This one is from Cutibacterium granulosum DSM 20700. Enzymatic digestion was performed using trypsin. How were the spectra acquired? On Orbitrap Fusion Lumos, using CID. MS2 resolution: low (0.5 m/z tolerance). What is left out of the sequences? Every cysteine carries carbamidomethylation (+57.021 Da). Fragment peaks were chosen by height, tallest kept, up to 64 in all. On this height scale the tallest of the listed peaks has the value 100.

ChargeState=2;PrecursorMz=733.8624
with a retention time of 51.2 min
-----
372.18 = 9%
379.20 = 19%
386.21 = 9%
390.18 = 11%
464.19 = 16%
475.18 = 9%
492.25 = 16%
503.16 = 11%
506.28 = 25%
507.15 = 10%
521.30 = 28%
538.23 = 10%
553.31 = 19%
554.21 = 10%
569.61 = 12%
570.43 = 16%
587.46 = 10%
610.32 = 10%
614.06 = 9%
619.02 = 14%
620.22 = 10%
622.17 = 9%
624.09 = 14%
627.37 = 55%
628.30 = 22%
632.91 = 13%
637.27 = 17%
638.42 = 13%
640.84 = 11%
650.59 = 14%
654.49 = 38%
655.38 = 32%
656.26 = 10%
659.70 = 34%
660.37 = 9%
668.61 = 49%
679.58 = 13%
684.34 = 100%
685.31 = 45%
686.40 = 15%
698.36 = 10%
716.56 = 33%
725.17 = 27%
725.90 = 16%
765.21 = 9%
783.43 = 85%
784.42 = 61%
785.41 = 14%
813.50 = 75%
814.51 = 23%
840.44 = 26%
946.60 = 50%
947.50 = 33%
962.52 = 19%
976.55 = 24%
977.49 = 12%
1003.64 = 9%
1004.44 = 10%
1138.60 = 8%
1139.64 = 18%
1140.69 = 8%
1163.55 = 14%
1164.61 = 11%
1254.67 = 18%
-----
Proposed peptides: {"TFHQLGVYGCTAL": "high"}
Formula: C66H99N17O19S
Calculated monoisotopic mass: 1465.7024 Da
Explained intensity: 42%
Bonds covered: 8 of 12
Protein match: pyridoxal kinase (H641_06870, U1FAH6)
Residues: 25-37
Species: Cutibacterium granulosum
Observed mass: 1465.710 Da
Assigned peaks: b3 386.21; y4 464.19; y5 521.30; b5-NH3 610.32; b5 627.37; b5 13C 628.30; b12 2+ 668.61; y6 684.34; y6 13C 685.31; prec-H2O 2+ 725.17; y7 783.43; y8 840.44; b8 946.60; b8 13C 947.50; b9 1003.64; b10 1163.55; b10 13C 1164.61